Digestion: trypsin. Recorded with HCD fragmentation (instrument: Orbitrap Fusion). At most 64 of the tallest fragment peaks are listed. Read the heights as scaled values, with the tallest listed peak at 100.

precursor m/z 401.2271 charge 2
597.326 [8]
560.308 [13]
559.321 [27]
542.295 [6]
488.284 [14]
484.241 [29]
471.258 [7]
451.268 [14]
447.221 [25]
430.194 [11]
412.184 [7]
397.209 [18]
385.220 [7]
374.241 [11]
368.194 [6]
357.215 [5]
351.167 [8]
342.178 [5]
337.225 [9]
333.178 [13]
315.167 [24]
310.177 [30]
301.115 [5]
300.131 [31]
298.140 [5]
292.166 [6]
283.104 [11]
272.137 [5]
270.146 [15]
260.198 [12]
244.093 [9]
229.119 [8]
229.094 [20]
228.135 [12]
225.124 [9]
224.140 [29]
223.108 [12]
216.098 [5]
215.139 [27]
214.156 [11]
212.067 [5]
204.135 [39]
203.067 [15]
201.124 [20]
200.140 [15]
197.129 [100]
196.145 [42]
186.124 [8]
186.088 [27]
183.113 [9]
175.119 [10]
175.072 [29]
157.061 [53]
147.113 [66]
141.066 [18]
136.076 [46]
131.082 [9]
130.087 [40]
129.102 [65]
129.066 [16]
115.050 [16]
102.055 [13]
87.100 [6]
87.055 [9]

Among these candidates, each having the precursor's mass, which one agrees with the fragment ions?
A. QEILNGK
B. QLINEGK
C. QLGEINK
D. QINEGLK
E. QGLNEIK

Answer B: QLINEGK. Count of matched b and y ions: 2 for A, 5 for B, 3 for C, 3 for D and 3 for E.

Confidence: almost certain, 99%
Annotated peaks: imm N 87.055, imm E 102.055, y1-H2O+ 129.102, y1-NH3+ 130.087, y1+ 147.113, y2-H2O+ 186.124, y2+ 204.135, a2+ 214.156, b2-H2O+ 224.140, b2-NH3+ 225.124, int(NEG-H2O) 283.104, int(NEG) 301.115, y3-H2O+ 315.167, y3+ 333.178, b3-H2O+ 337.225, y4-NH3+ 430.194, y4+ 447.221, b4-H2O+ 451.268, y5-H2O+ 542.295, y5+ 560.308